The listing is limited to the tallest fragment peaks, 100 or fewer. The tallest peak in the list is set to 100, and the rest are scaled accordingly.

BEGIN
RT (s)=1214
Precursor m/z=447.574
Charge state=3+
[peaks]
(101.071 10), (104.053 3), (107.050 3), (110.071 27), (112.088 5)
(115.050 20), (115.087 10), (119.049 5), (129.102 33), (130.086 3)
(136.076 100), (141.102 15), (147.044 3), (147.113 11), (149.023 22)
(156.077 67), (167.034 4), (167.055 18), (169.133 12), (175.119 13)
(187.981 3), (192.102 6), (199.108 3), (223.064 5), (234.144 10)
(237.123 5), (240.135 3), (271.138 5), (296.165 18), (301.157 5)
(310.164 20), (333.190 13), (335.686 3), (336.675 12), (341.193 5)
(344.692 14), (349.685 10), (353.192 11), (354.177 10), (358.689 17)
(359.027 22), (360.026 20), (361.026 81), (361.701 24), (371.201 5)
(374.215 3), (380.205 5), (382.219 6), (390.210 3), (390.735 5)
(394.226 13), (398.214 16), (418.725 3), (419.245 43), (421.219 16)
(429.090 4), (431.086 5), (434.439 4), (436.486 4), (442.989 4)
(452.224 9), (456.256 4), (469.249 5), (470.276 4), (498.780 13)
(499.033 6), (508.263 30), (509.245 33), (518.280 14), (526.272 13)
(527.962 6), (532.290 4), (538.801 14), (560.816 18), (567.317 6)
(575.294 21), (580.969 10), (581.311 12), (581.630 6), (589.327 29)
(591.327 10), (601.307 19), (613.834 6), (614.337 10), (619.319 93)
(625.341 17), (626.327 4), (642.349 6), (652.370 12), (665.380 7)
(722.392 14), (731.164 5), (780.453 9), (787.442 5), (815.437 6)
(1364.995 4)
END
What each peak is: y(1) at 156.077, y(2) at 398.214, y(3) at 526.272, y(4) at 625.341, y(5) at 722.392, y(5)^2 at 361.701, y(8)^2 at 538.801, y(9)^2 at 589.327, b(3) at 421.219, b(5) at 619.319, b(5)^2 at 310.164, b(6)^2 at 358.689, b(7) at 815.437, y(2)-18 at 380.205, y(3)-18 at 508.263, y(3)-17 at 509.245, b(5)-18 at 601.307, b(5)-18^2 at 301.157, b(6)-18^2 at 349.685, a(2) at 237.123, a(5) at 591.327, a(7) at 787.442, int. PT at 199.108, int. QK[GG] at 371.201, int. TRPT at 456.256, Imm-Q at 101.071, Imm-H at 110.071, Imm-R-17 at 112.088, Imm-Y at 136.076
Top candidate: YTRPTPVQK[GG]H (very strong)
Calculated mass: 1339.6997 Da
Explained intensity: 46%
Backbone bonds with an ion: 8 of 9
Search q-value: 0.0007
Neutral mass: 1339.700 Da
Cleavage: one end was not made by the enzyme

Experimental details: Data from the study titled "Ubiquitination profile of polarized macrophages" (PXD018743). Species of origin: Mus musculus. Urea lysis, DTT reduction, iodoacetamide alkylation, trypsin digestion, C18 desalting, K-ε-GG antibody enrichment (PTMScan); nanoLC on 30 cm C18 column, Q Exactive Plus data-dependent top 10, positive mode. The protein sample was treated with trypsin for digestion. The experiment used HCD for fragmentation.